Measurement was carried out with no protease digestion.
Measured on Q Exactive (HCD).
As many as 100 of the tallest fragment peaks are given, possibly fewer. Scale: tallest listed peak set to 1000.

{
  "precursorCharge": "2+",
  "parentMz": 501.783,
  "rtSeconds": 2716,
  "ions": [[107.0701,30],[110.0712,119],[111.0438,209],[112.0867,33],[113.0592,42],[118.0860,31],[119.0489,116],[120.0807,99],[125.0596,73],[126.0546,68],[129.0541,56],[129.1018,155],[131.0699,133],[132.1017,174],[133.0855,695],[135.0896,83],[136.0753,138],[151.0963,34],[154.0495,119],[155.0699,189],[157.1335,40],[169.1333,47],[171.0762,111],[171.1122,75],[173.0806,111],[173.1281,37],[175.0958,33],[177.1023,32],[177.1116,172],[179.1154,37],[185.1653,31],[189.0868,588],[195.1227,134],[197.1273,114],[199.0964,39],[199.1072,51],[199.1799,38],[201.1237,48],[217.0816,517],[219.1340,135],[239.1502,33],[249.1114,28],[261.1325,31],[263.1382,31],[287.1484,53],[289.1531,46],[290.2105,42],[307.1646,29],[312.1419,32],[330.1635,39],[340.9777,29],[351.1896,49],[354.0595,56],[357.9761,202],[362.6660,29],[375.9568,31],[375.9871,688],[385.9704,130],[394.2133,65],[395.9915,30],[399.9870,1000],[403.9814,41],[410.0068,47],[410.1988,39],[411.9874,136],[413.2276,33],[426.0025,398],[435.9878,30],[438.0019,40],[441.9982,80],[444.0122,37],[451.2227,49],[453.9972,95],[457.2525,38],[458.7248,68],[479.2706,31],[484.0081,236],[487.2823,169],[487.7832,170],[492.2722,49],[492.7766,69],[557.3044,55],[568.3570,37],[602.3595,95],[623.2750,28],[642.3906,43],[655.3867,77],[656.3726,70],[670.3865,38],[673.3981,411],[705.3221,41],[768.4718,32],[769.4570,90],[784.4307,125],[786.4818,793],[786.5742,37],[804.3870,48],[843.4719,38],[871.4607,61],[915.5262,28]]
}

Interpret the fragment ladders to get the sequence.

Precursor m/z 501.783, charge 2+, neutral mass 1001.551 Da.

y ladder as read from the C-terminus, with water plus a proton (19.018) as the base:
y1 132.1017: +113.0839 = L/I
y2 219.1340: +87.0323 = S
y 602.3595: +383.2255 = a gap, left open
y 673.3981: +71.0386 = A
y 786.4818: +113.0837 = L/I
y 915.5262: +129.0444 = E
MH+ - last y ion: 87.03 = S

For the b series, read from the N-terminus and start from a proton (1.007):
b2 217.0816: +216.0743 = a gap that fits C + L/I, or D + T, or E + S (order open)
b3 330.1635: +113.0819 = L/I
b5 557.3044: +227.1409 = a gap that fits A + R, or L/I + N, or Q + V (order open)
b6 670.3865: +113.0821 = L/I
b7 784.4307: +114.0442 = N
b8 871.4607: +87.0300 = S
From the last b ion to the whole peptide (MH+ - H2O): 113.09 = L/I

Joining the ladders at b 557.3044 and y 602.3595: 156.10 = R

SELARINSL, calculated mass 1001.551 Da, is the peptide that was matched. Caveat: nothing in these steps tells L from I.

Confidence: very strong
Peak identities: y(1) +L = 132.1017 | y(2) +S = 219.1340 | y(5) +RIN = 602.3595 | y(6) +A = 673.3981 | y(7) +L = 786.4818 | y(8) +E = 915.5262 | b(2) +SE = 217.0816 | b(3) +L = 330.1635 | b(5) +AR = 557.3044 | b(6) +I = 670.3865 | b(7) +N = 784.4307 | b(8) +S = 871.4607 | y(2)-18 = 201.1237 | y(6)-18 = 655.3867 | y(6)-17 = 656.3726 | y(7)-18 = 768.4718 | y(7)-17 = 769.4570 | a(2) = 189.0868 | a(6) = 642.3906 | a(8) = 843.4719 | precursor-18(2+) = 492.7766 | imm. R-17 = 112.0867